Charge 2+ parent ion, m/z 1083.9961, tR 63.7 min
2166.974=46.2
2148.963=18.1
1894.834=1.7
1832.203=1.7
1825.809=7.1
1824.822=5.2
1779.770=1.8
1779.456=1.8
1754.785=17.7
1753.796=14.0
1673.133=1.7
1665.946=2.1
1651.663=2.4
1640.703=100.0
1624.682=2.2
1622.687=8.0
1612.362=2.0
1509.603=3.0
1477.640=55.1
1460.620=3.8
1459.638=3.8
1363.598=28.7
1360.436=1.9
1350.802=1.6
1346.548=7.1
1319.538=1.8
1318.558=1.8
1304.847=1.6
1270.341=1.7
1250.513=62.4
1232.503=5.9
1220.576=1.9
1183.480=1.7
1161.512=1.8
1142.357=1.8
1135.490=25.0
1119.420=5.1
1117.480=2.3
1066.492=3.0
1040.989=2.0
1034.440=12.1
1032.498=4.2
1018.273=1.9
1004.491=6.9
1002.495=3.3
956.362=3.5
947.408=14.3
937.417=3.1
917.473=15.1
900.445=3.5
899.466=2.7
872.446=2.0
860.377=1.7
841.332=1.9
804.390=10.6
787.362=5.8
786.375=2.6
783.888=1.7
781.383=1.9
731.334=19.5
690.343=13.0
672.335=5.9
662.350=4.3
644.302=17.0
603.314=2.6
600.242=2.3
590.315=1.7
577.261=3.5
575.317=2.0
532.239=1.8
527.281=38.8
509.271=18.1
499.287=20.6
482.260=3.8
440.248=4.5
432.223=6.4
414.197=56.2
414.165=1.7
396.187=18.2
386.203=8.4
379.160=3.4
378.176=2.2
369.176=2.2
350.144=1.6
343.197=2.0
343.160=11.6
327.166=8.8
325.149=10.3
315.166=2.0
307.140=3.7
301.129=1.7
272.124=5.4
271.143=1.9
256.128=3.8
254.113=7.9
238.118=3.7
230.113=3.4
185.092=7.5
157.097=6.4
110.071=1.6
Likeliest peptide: SPSAAIYNIDTSSESPDHYL [99%]
Modifications: none
Mass error: +1.1 ppm
Backbone bonds with an ion: 15 of 19
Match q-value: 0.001
Species: Homo sapiens
Observed mass: 2165.978 Da
What each peak is:
m/z 110.071: imm(H)
m/z 157.097: a2
m/z 185.092: b2
m/z 230.113: internal SAA
m/z 238.118: internal PSA-H2O
m/z 254.113: b3-H2O
m/z 256.128: internal PSA
m/z 272.124: b3
m/z 301.129: internal HY
m/z 315.166: a4
m/z 325.149: b4-H2O
m/z 327.166: internal PSAA
m/z 343.160: b4
m/z 343.197: internal SAAI
m/z 350.144: internal PDH
m/z 386.203: a5
m/z 396.187: b5-H2O
m/z 414.197: b5
m/z 432.223: y3
m/z 440.248: internal PSAAI
m/z 499.287: a6
m/z 509.271: b6-H2O
m/z 527.281: b6
m/z 603.314: internal PSAAIY
m/z 644.302: y5
m/z 662.350: a7
m/z 672.335: b7-H2O
m/z 690.343: b7
m/z 731.334: y6
m/z 786.375: b8-H2O
m/z 787.362: b8-NH3
m/z 804.390: b8
m/z 860.377: y7
m/z 899.466: b9-H2O
m/z 900.445: b9-NH3
m/z 917.473: b9
m/z 947.408: y8
m/z 1032.498: b10
m/z 1034.440: y9
m/z 1117.480: y10-H2O
m/z 1135.490: y10
m/z 1220.576: b12
m/z 1232.503: y11-H2O
m/z 1250.513: y11
m/z 1363.598: y12
m/z 1459.638: y13-H2O
m/z 1460.620: y13-NH3
m/z 1477.640: y13
m/z 1622.687: y14-H2O
m/z 1640.703: y14
m/z 1753.796: y15
m/z 1754.785: y15 iso1
m/z 1824.822: y16
m/z 2166.974: precursor

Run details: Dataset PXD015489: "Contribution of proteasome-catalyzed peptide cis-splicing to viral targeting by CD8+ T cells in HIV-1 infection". This one is from Homo sapiens. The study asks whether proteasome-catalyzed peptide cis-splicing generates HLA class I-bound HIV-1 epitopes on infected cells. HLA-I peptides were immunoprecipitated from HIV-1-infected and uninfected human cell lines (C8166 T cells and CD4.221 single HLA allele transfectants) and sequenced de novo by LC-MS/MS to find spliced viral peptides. Experimental condition: strain: C8166; material: T cell line cells; treatment: uninfected; extract: HLA class I-bound peptides (W6/32 immunoprecipitation). Digestion enzyme: none used. The instrument was Orbitrap Fusion Lumos.